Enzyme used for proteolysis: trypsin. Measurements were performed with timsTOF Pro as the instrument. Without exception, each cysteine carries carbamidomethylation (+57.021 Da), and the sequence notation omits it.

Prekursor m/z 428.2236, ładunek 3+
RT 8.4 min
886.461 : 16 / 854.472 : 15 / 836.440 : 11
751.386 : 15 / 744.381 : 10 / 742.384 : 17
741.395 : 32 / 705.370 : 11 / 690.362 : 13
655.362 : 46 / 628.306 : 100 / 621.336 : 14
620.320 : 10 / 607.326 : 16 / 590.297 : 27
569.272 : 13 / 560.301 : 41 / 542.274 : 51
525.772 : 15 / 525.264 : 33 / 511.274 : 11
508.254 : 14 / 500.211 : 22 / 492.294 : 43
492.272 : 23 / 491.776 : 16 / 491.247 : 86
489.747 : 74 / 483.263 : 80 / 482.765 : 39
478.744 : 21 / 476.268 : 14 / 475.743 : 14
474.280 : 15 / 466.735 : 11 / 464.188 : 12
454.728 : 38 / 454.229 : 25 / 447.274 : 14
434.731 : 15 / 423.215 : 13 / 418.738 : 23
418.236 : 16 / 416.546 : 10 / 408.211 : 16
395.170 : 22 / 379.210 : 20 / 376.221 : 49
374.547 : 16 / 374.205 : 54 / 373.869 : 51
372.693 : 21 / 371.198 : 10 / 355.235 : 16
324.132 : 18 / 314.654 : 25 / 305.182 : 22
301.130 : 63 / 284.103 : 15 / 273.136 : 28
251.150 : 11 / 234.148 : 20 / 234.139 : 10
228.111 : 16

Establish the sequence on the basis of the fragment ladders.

Taking the precursor at m/z 428.2236 with its charge of 3+, we get a neutral mass of 1281.649 Da.

From a start of water plus a proton (19.018), the y ions read from the C-terminal end:
y2 234.148: +215.130 = maybe K + S; order not shown
y3 305.182: +71.034 = A
y4 376.221: +71.039 = A
y5 491.247: +115.026 = D
y6 628.306: +137.059 = H
y7 741.395: +113.089 = L/I
y8 854.472: +113.077 = L/I
Last y ion to whole peptide (MH+): 428.18 = an open gap

b series, read from the N-terminus, starting from a proton (1.007):
b2 301.130: +300.123 = maybe H + Y, or N + W; order not shown
b4 542.274: +241.144 = maybe L/I + Q; order not shown
b5 655.362: +113.088 = L/I

From b 301.130, y 854.472 and the neutral mass: 128.06 = Q

What the steps support is (300.123 Da)QLLHDAA(215.130 Da); they leave the rest open. L is written for L/I.

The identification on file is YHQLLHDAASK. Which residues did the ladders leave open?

300.123: YH, 300.122 by calculation
215.130: SK, 215.127 by calculation
Its calculated mass is 1281.647 Da, and the precursor gives 1281.649.

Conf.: 99%
What each peak is: 234.148 is y2, 251.150 is int. LH, 273.136 is a2, 301.130 is b2, 305.182 is y3, 314.654 is y6²⁺, 324.132 is int. HDA, 355.235 is int. QLL, 371.198 is y7²⁺, 373.869 is y10³⁺, 374.205 is y10³⁺ iso1, 376.221 is y4, 379.210 is int. HQL, 395.170 is int. HDAA, 418.738 is y8-H2O²⁺, 454.229 is b7²⁺, 482.765 is y9-H2O²⁺, 483.263 is y9-NH3²⁺, 489.747 is b8²⁺, 491.247 is y5, 491.776 is y9²⁺, 492.294 is int. HQLL, 525.264 is b9²⁺, 542.274 is b4, 560.301 is y10²⁺, 628.306 is y6, 655.362 is b5, 741.395 is y7, 854.472 is y8